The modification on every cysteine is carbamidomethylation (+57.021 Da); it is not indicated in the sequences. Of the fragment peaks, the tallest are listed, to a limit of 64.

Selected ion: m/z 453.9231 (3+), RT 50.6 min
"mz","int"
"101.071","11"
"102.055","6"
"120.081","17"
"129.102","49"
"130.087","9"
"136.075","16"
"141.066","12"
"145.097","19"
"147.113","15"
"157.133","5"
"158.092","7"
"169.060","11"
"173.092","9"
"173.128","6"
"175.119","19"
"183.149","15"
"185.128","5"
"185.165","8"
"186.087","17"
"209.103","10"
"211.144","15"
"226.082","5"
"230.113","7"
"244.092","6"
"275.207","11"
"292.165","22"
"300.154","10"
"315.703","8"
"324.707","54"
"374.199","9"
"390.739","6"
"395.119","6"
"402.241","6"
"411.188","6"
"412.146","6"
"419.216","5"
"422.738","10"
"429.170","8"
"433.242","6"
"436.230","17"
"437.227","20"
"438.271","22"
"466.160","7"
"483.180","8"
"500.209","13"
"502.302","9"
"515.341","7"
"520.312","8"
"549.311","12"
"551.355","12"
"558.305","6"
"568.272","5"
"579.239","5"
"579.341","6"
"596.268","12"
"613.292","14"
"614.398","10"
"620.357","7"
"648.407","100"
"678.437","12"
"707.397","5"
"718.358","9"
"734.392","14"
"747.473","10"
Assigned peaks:
y1: 147.11
y2: 275.21
y3: 438.27
y4: 551.36
y5: 648.41
y5++: 324.71
y6: 747.47
b2: 186.09
b4: 429.17
b5: 500.21
b6: 613.29
y1-H2O: 129.10
y1-NH3: 130.09
b2-NH3: 169.06
b4-NH3: 412.15
b5-NH3: 483.18
b6-NH3: 596.27
a2: 158.09
int AL-CO: 157.13
int PI-CO: 183.15
int AL: 185.13
int PI: 211.14
int QD: 244.09
int YK: 292.17
int DAL: 300.15
int PIYK: 502.30
imm. Q: 101.07
imm. Y: 136.08
Leading candidate: ANQDALVPIYKK
Reliability: 90%
Other candidates: none
PTMs: none; Calculated monoisotopic mass: 1358.7558 Da; Mass error: -6.1 ppm; Matched intensity: 60%; Backbone bonds with an ion: 9 of 11; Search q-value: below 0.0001; Source protein: OmpH family outer membrane protein (DWX27_18275, A0AAQ0RRN4); Taxon: Bacteroides intestinalis; Precursor neutral mass: 1358.747 Da

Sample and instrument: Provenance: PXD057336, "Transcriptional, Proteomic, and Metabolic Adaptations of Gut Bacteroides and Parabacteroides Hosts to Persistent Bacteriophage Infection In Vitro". Digestion protease: trypsin. Instrument: Orbitrap Exploris 480; fragmentation: HCD.